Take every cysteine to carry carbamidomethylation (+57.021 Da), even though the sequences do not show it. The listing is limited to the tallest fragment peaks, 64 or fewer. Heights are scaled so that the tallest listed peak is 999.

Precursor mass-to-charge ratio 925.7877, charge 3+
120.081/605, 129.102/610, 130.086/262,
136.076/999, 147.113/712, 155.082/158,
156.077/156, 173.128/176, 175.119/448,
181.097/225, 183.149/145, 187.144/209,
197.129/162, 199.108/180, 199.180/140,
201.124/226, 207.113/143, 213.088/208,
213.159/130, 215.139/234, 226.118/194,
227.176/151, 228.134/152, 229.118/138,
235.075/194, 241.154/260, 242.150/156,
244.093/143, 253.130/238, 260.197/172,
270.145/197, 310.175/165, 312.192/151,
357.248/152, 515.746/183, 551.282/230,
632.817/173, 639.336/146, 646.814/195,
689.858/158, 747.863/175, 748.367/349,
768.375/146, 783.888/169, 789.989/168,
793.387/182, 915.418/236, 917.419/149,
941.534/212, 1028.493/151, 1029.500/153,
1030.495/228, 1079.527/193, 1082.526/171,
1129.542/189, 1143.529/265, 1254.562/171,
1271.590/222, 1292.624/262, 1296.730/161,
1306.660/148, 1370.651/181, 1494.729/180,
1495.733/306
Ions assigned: [(129.102, "y1-18"), (130.086, "y1-17"), (136.076, "imm. Y"), (147.113, "y1"), (242.150, "a3"), (270.145, "b3"), (310.175, "y2"), (312.192, "internal-PTI"), (515.746, "b9^2"), (639.336, "y5"), (646.814, "b11^2"), (768.375, "y6"), (915.418, "y7"), (1028.493, "y8"), (1029.500, "y8 13C"), (1030.495, "b9"), (1079.527, "y9-64"), (1129.542, "b10"), (1143.529, "y9"), (1254.562, "y10-17"), (1271.590, "y10"), (1292.624, "b11"), (1306.660, "y11-64"), (1370.651, "y11")]
Peptide call: APTIEQM[+15.9949]KDVYIVQDLM[+15.9949]ETDLYK - very strong
Modified residues: oxidation on M7 and oxidation on M17
Chemical formula: C122H195N27O42S2
Calculated mass: 2774.3394 Da
Error: +0.7 ppm
Share of listed intensity explained: 44%
Source protein: Mitogen-activated protein kinase 1 (MAPK1, P28482)
Position in protein: 92-114
Neutral mass: 2774.341 Da

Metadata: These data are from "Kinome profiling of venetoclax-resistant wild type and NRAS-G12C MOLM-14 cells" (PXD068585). Source species: Homo sapiens. Sample details: strain: MOLM-14; material: cells; genotype: NRAS G12C; extract: multiplexed kinase inhibitor bead enrichment. Proteolysis was carried out with trypsin. Mass spectrometer: Q Exactive HF. Fragmentation method: HCD.